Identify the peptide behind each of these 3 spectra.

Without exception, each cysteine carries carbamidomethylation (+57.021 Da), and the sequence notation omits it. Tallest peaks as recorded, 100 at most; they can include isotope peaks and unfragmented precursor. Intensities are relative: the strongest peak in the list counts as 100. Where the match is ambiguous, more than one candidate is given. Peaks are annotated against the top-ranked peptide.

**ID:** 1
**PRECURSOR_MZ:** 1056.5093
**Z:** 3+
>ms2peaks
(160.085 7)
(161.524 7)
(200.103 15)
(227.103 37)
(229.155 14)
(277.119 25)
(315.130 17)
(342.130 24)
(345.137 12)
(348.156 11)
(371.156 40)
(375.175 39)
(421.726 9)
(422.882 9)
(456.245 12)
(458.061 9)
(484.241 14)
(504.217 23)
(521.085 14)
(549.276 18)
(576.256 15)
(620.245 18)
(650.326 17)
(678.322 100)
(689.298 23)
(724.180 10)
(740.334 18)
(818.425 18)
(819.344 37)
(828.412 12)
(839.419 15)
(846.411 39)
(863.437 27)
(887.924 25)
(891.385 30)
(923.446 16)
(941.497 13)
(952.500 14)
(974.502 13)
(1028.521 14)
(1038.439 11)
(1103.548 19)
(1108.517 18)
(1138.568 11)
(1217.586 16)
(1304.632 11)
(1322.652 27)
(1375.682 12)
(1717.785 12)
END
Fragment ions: 839.419: y7, 952.500: y8, 1138.568: y10, 1322.652: y12, 549.276: b5, 678.322: b6, 846.411: b8, 974.502: b9, 1103.548: b10, 1217.586: b12, 1304.632: b13, 887.924: b18^2, 923.446: b19^2, 1108.517: b23^2, 277.119: y2-H2O, 1375.682: y13-H2O, 828.412: b8-H2O, 650.326: a6, 227.103: int EP, 315.130: int ENA, 371.156: int PSAD, 484.241: int PSADI
Best match: RGTSFEPAKEGGSGAVENAPSADIKTDLSEF
How sure: 90%
Monoisotopic mass: 3166.5055 Da; Mass error: +0.2 ppm; Residues whose order the peaks leave open: R1-F5, P7-A8, G14-N18, P20-S21, A22-D23, K25-F31

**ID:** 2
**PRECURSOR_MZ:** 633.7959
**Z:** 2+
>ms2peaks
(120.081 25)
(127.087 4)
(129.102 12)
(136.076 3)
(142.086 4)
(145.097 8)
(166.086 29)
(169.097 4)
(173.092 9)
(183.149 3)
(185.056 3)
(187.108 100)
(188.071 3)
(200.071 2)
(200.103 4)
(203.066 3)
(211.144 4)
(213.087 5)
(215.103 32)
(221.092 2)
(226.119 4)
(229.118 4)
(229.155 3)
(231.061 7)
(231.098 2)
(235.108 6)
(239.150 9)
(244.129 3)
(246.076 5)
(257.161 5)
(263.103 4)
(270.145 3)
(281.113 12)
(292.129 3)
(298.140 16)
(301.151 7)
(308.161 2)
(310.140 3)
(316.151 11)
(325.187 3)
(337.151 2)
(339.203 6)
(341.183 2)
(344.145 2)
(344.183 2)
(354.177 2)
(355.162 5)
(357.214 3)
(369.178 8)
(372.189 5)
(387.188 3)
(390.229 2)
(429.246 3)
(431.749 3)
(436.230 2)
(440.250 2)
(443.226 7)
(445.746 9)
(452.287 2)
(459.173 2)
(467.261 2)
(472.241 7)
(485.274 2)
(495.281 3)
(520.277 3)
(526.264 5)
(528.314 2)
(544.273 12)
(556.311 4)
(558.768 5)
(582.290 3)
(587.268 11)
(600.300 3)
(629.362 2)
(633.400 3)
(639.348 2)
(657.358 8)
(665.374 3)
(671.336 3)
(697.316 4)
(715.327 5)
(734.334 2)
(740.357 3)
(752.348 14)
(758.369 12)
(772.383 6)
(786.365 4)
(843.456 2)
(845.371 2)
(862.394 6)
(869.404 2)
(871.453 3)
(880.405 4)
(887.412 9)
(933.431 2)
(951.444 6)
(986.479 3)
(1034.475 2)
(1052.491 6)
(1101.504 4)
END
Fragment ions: 166.086: y1, 281.113: y2, 752.348: y6, 880.405: y7, 951.444: y8, 1052.491: y9, 215.103: b2, 316.151: b3, 387.188: b4, 758.369: b7, 871.453: b8, 436.230: b8^2, 986.479: b9, 1101.504: b10, 263.103: y2-H2O, 734.334: y6-H2O, 862.394: y7-H2O, 933.431: y8-H2O, 1034.475: y9-H2O, 298.140: b3-H2O, 369.178: b4-H2O, 740.357: b7-H2O, 187.108: a2, 843.456: a8, 145.097: int TA-CO, 173.092: int TA, 200.103: int AQ, 203.066: int DD-CO, 229.118: int DI, 231.061: int DD, 244.129: int KD, 257.161: int QK, 301.151: int TAQ, 344.145: int DID, 357.214: int KDI, 372.189: int QKD, 429.246: int TAQK, 443.226: int AQKD, 459.173: int DIDD, 472.241: int KDID, 485.274: int QKDI, 120.081: imm(F)
Best match: DVTAQKDIDDF
How sure: 99%
Monoisotopic mass: 1265.5776 Da; Mass error: -0.2 ppm; Residues whose order the peaks leave open: D1-V2, K6-D7

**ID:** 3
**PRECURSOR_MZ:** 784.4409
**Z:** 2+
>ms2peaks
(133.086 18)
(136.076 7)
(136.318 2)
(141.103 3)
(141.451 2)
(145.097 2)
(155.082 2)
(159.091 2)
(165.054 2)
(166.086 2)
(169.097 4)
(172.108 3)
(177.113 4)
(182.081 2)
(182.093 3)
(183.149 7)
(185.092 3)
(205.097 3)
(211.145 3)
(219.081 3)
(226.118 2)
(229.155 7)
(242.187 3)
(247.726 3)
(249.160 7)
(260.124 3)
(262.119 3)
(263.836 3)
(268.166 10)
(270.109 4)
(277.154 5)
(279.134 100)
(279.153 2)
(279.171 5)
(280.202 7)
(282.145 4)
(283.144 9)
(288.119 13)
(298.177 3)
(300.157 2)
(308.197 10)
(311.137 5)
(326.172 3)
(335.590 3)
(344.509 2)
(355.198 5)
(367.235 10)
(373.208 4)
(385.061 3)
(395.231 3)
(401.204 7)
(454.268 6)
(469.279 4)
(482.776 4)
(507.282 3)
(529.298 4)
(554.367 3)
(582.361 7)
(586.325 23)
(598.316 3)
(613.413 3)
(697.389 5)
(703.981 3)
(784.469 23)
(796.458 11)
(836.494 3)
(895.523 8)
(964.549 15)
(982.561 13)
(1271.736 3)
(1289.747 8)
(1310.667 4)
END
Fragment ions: 182.081: y1, 279.134: y2, 586.325: y5, 288.119: b3, 401.204: b4, 529.298: b5, 697.389: b7, 796.458: b8, 895.523: b9, 982.561: b10, 1289.747: b13, 155.082: b2-H2O, 270.109: b3-H2O, 964.549: b10-H2O, 482.776: b10-H2O^2, 1271.736: b13-H2O, 145.097: a2, 260.124: a3, 373.208: a4, 141.103: int PA-CO, 169.097: int PA, 183.149: int PI-CO, 185.092: int SP, 211.145: int PI, 242.187: int LK, 268.166: int PAV, 282.145: int SPP, 308.197: int PPI, 367.235: int PAVV, 395.231: int SPPI, 454.268: int DLKP, 136.076: imm(Y)
Best match: ATDLKPAVVSPPIPY
How sure: 99%
Monoisotopic mass: 1566.8657 Da; Mass error: +1.0 ppm; Residues whose order the peaks leave open: A1-D3, P6-A7, P11-I13

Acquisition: Species: Caenorhabditis elegans. Meiotic nuclei isolated from young adults; anti-HA immunoprecipitation of SYP-4::HA, SDS-PAGE, in-gel trypsin or chymotrypsin digestion; nanoLC C18 (HSS T3) coupled to Orbitrap Fusion Lumos, positive mode, data-dependent MS/MS; Mascot search with phospho (STY). The digest was prepared with chymotrypsin.